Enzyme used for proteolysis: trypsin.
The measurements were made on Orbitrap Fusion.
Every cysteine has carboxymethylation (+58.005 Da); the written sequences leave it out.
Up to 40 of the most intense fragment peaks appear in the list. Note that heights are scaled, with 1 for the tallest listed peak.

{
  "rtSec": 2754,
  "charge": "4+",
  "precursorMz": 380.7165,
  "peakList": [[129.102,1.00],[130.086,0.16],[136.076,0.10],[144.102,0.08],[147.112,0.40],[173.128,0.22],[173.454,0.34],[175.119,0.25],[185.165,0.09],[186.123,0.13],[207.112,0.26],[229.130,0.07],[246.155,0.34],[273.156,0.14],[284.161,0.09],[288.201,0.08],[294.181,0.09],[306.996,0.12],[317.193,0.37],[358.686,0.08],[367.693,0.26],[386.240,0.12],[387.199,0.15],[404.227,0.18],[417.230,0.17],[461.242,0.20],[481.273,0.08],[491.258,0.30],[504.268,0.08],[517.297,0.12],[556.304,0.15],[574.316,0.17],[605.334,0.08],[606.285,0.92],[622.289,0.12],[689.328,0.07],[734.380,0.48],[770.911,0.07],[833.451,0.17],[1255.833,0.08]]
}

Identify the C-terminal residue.
R = arginine.

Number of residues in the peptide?
The peptide has 15 residues.

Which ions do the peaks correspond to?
{"y1": 175.119, "y2": 246.155, "y3": 317.193, "y4": 404.227, "y5": 491.258, "y6": 606.285, "y7": 734.380, "y7²⁺": 367.693, "y8": 833.451, "y8²⁺": 417.230, "b3": 273.156, "b4": 386.240, "b6": 574.316, "y2-NH3": 229.130, "y4-NH3": 387.199, "y7-H2O²⁺": 358.686, "b6-H2O": 556.304, "internal-GK": 186.123}

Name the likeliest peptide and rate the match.
SGKITSIVKDSSAAR
Estimated confidence: 0.99
Lower-ranked matches: n/a

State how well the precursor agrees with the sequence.
The computed m/z is 380.7164; the error is therefore +0.2 ppm.

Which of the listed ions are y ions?
y1, y2, y3, y4, y5, y6, y7 and y8.

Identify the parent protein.
Syntenin-1 (Sdcbp, O08992), residues 216 to 230.